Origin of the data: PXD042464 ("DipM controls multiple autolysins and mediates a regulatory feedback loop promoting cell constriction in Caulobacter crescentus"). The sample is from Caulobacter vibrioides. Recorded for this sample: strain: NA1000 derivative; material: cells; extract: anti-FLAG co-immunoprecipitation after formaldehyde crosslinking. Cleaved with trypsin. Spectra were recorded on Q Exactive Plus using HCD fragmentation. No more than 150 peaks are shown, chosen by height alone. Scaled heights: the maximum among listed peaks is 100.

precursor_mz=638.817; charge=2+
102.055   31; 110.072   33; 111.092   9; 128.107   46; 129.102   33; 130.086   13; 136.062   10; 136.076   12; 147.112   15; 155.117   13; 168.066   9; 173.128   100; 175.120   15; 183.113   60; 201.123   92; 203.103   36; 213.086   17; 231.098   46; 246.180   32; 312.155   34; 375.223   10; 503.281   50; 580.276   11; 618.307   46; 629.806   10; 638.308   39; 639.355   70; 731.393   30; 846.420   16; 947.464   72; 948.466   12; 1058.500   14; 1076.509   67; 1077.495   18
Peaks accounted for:
  102.06 imm. E
  129.10 y1-H2O
  130.09 y1-NH3
  147.11 y1
  173.13 a2
  183.11 b2-H2O
  201.12 b2
  203.10 TE-CO internal
  213.09 TE-H2O internal
  231.10 TE internal
  246.18 y2
  312.16 b3-H2O
  375.22 y3
  503.28 y5
  580.28 y11-H2O(2+)
  618.31 y6
  629.81 precursor-H2O(2+)
  731.39 y7
  846.42 y8
  947.46 y9
  948.47 y9 13C
  1058.50 y10-H2O
  1076.51 y10
Interpretation: VTETDLDGAEVK
Confidence: 99%
Formula: C53H89N13O23; Intensity explained: 76%; Bond coverage: 9 of 11; Source protein: histidine kinase (CCNA_02842, A0A0H3CAU7); Location: 118-129; Protein's organism: Caulobacter vibrioides; Measured neutral mass: 1275.619 Da